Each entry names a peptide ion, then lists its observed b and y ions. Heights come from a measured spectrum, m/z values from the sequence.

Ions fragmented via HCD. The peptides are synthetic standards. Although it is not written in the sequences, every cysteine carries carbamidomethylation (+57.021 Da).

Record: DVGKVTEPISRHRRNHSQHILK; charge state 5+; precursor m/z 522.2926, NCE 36
147.113(100) [y1] 215.103(23) [b2] 260.197(31) [y2] 272.124(3) [b3] 373.281(6) [y3]
400.219(3) [b4] 499.287(20) [b5] 556.980(3) [y13^3+] 600.335(6) [b6] 627.026(46) [y15^3+]
628.342(3) [b16^3+] 657.352(3) [b17^3+] 660.357(6) [b12^2+] 670.040(11) [y16^3+] 700.039(3) [b18^3+]
703.723(51) [y17^3+] 713.400(3) [y11^2+] 729.378(3) [b7] 736.746(69) [y18^3+] 745.725(20) [b19^3+]
783.420(3) [b20^3+]

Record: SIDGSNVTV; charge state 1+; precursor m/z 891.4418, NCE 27
201.123(5) [b2] 219.134(5) [y2] 316.150(4) [b3] 373.172(5) [b4] 432.245(4) [y4]
460.204(6) [b5] 574.247(33) [b6] 576.299(2) [y6] 673.315(100) [b7] 691.326(10) [y7]
774.363(23) [b8]

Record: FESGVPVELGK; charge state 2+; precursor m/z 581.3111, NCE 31
147.113(3) [y1] 204.134(7) [y2] 277.118(43) [b2] 317.218(13) [y3] 321.695(4) [y6^2+]
364.150(6) [b3] 421.172(4) [b4] 446.261(12) [y4] 520.240(3) [b5] 545.329(2) [y5]
642.382(100) [y6] 741.451(6) [y7] 798.472(13) [y8] 885.504(75) [y9] 1014.547(9) [y10]

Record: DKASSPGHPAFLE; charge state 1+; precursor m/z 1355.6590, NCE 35
315.166(2) [b3] 402.198(4) [b4] 408.213(3) [y3] 479.250(1) [y4] 489.230(6) [b5]
576.303(33) [y5] 586.283(2) [b6] 643.305(7) [b7] 713.362(11) [y6] 770.383(3) [y7]
780.363(100) [b8] 867.436(43) [y8] 877.416(5) [b9] 948.453(12) [b10] 954.468(7) [y9]
1041.500(6) [y10] 1095.522(14) [b11] 1112.537(4) [y11] 1208.606(12) [b12] 1240.632(7) [y12]

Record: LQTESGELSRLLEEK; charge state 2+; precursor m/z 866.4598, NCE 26
147.113(26) [y1] 242.150(79) [b2] 276.155(81) [y2] 343.198(23) [b3] 405.198(31) [y3]
472.240(13) [b4] 518.282(19) [y4] 607.822(11) [b11^2+] 630.843(15) [y11^2+] 631.366(15) [y5]
664.364(3) [b12^2+] 695.365(15) [y12^2+] 728.886(15) [b13^2+] 745.336(10) [b7] 745.888(100) [y13^2+]
787.467(6) [y6] 793.407(34) [b14^2+] 809.918(45) [y14^2+] 874.499(27) [y7] 987.583(19) [y8]
1101.553(10) [b10] 1116.626(10) [y9] 1173.647(27) [y10] 1214.638(16) [b11] 1260.679(50) [y11]
1327.722(32) [b12] 1389.722(21) [y12] 1456.764(56) [b13] 1490.770(50) [y13] 1585.807(16) [b14]

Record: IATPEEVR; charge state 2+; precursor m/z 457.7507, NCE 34
175.119(15) [y1] 185.128(52) [b2] 274.187(31) [y2] 286.176(7) [b3] 315.166(64) [y5^2+]
365.690(7) [y6^2+] 403.230(19) [y3] 532.273(31) [y4] 629.325(100) [y5] 730.373(36) [y6]
801.410(32) [y7]

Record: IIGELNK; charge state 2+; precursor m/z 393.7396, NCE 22
227.175(17) [b2] 261.156(3) [y2] 337.198(2) [y6^2+] 374.240(4) [y3] 503.282(1) [y4]
560.304(100) [y5] 673.388(26) [y6]

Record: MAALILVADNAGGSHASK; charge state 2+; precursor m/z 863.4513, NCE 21
234.145(11) [y2] 274.122(19) [b3] 305.182(12) [y3] 387.206(38) [b4] 442.241(9) [y4]
500.290(53) [b5] 529.273(7) [y5] 613.374(41) [b6] 613.810(7) [y13^2+] 643.316(17) [y7]
670.352(6) [y14^2+] 712.443(37) [b7] 726.894(15) [y15^2+] 762.412(9) [y16^2+] 783.480(15) [b8]
828.396(29) [y9] 898.507(17) [b9] 943.423(42) [y10] 1014.460(100) [y11] 1083.587(8) [b11]
1113.528(72) [y12] 1226.612(74) [y13] 1339.696(29) [y14] 1421.721(7) [b15] 1492.758(9) [b16]
1579.790(9) [b17]

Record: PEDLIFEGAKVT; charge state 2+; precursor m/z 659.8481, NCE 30
120.066(22) [y1] 219.134(14) [y2] 227.103(52) [b2] 342.130(100) [b3] 347.229(22) [y3]
418.266(4) [y4] 455.214(88) [b4] 475.287(24) [y5] 550.785(4) [b10^2+] 568.298(36) [b5]
600.319(33) [b11^2+] 604.330(18) [y6] 715.366(10) [b6] 751.398(49) [y7] 844.409(9) [b7]
864.483(25) [y8] 901.430(8) [b8] 972.467(26) [b9] 977.567(8) [y9] 1092.594(29) [y10]
1100.562(11) [b10] 1199.631(4) [b11] 1221.636(14) [y11]

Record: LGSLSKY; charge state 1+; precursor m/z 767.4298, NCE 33
171.113(25) [b2] 258.145(100) [b3] 310.176(72) [y2] 371.229(10) [b4] 397.208(60) [y3]
458.261(17) [b5] 510.292(15) [y4] 586.356(16) [b6] 597.324(9) [y5] 654.346(12) [y6]

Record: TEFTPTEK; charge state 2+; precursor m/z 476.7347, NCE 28
147.113(5) [y1] 231.098(55) [b2] 276.155(4) [y2] 361.690(1) [y6^2+] 377.203(3) [y3]
378.166(3) [b3] 474.256(50) [y4] 479.214(2) [b4] 575.304(23) [y5] 722.372(100) [y6]
851.415(10) [y7]